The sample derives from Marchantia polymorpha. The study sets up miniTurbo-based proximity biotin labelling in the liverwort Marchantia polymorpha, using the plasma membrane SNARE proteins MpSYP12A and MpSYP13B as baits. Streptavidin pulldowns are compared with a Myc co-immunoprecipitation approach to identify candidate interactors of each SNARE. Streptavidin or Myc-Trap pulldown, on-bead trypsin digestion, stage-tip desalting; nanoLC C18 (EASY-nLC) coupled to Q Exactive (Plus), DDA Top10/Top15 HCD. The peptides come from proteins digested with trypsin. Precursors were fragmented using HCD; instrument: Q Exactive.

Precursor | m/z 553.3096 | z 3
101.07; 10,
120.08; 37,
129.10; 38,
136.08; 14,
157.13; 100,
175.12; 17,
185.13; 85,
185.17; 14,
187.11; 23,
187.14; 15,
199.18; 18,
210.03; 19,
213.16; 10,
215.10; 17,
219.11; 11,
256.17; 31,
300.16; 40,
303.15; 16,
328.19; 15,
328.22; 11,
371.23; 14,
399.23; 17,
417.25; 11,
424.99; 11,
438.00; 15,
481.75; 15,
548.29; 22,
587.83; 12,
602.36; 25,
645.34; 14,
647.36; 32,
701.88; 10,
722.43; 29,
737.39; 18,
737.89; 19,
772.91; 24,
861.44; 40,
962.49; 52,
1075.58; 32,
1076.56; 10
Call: LAALDVLTGSDGEIRK, secure
Elemental formula: C71H124N20O25
Theoretical neutral mass: 1656.9046 Da
Precursor error: +1.4 ppm
Cleavages seen: 9 of 15
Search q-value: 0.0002
Source protein: Peroxidase (AXG93_2632s1070, A0A176VWY9)
Position in protein: 281-296
Organism: Marchantia polymorpha
Observed mass: 1656.907 Da
Fragment assignments: 129.10: y1-H2O+, 157.13: a2+, 185.13: b2+, 185.17: internal VL-CO, 187.11: internal DV-CO, 213.16: internal VL, 215.10: internal DV, 256.17: b3+, 300.16: internal ALD, 328.19: internal LDV, 371.23: internal VLTG, 399.23: internal ALDV, 481.75: y9++, 587.83: y11++, 602.36: y5+, 645.34: y12++, 701.88: y13++, 737.39: y14++, 737.89: y14++ isotope, 772.91: y15++, 861.44: y8+, 962.49: y9+, 1075.58: y10+